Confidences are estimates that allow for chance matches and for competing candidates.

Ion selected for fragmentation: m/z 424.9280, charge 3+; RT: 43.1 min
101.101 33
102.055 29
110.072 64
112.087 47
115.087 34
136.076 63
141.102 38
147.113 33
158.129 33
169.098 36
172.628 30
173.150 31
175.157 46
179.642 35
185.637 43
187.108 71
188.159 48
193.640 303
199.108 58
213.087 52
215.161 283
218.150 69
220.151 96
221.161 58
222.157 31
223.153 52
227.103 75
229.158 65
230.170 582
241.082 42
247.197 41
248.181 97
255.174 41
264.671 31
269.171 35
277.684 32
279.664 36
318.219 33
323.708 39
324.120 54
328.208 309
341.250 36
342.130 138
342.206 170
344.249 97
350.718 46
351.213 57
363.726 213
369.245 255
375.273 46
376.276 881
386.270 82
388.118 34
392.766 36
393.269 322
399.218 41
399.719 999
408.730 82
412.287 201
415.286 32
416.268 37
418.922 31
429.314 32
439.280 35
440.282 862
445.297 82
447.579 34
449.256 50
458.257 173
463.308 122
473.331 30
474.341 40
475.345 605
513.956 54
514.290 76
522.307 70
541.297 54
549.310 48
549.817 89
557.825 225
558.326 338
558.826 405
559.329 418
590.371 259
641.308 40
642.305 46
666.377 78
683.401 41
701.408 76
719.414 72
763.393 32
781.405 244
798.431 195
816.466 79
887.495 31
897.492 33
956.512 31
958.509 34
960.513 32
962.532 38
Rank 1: (tmt)-RAPEDVK(tmt)
ID confidence: 99%
Close rivals: none close
PTMs: a TMT 6/10/11-plex tag on the N-terminus and a TMT 6/10/11-plex tag on K7
Formula: C50[13C]8H99N13[15N]2O16
Precursor mass error: +1.4 ppm
Explained intensity: 52%
Backbone bonds with an ion: 6 of 6
Species: Felis catus
Neutral mass: 1271.762 Da
Order not fixed by the main ion series: none
Fragment ions: immonium E (102.055), immonium R-NH3 (112.087), AP-CO internal (141.102), AP internal (169.098), b1++ (193.640), PE-CO internal (199.108), b2-H2O++ (220.151), PE internal (227.103), b2++ (229.158), intact tag (230.170), b3-NH3++ (269.171), b3++ (277.684), PED-H2O internal (324.120), PED internal (342.130), b4++ (342.206), y1+ (376.276), b1+ (386.270), b5++ (399.719), precursor-H2O+++ (418.922), a2+ (429.314), b2-NH3+ (440.282), b6++ (449.256), y2+ (475.345), y3+ (590.371), b4-NH3+ (666.377), b4+ (683.401), y4-H2O+ (701.408), y4+ (719.414), b5-NH3+ (781.405), b5+ (798.431), y5+ (816.466), b6+ (897.492)

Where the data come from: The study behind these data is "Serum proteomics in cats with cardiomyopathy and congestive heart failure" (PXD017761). The material is from Felis catus. Sample conditions: material: serum. Digested with trypsin. Instrument used: Q Exactive.